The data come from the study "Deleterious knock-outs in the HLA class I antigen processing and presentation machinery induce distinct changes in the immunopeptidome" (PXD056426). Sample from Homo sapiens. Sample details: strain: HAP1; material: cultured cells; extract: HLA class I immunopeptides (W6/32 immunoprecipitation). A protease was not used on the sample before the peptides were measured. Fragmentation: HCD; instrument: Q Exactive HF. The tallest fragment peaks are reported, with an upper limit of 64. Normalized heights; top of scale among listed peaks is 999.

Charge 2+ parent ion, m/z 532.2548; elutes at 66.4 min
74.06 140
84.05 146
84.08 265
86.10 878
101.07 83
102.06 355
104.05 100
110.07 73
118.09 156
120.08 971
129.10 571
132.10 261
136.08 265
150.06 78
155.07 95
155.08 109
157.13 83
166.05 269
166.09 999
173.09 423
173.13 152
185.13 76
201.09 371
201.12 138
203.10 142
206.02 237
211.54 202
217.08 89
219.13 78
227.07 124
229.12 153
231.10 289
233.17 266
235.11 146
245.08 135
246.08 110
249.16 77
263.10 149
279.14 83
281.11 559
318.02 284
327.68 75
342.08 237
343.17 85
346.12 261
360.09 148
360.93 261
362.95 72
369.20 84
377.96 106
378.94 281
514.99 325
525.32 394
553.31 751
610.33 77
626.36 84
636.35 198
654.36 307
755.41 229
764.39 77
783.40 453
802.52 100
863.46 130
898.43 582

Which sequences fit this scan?
REGPITEDF
Estimated confidence: 90%

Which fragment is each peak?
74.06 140 imm T
84.05 146 imm E-18
84.08 265 ?
86.10 878 imm L/I
101.07 83 ?
102.06 355 imm E
104.05 100 ?
110.07 73 ?
118.09 156 ?
120.08 971 imm F
129.10 571 ?
132.10 261 ?
136.08 265 ?
150.06 78 ?
155.07 95 ?
155.08 109 ?
157.13 83 ?
166.05 269 ?
166.09 999 y1
173.09 423 ?
173.13 152 ?
185.13 76 ?
201.09 371 ?
201.12 138 ?
203.10 142 ?
206.02 237 ?
211.54 202 ?
217.08 89 ?
219.13 78 ?
227.07 124 ?
229.12 153 ?
231.10 289 ?
233.17 266 ?
235.11 146 ?
245.08 135 ?
246.08 110 ?
249.16 77 ?
263.10 149 y2-18
279.14 83 ?
281.11 559 y2
318.02 284 ?
327.68 75 b6^2+
342.08 237 ?
343.17 85 b3
346.12 261 internal TED
360.09 148 ?
360.93 261 ?
362.95 72 ?
369.20 84 ?
377.96 106 ?
378.94 281 ?
514.99 325 ?
525.32 394 a5
553.31 751 b5
610.33 77 ?
626.36 84 a6
636.35 198 b6-18
654.36 307 b6
755.41 229 a7
764.39 77 ?
783.40 453 b7
802.52 100 ?
863.46 130 ?
898.43 582 b8

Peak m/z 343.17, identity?
The ion observed at m/z 343.17 is b3. It represents the first 3 residues (REG), charge 1+.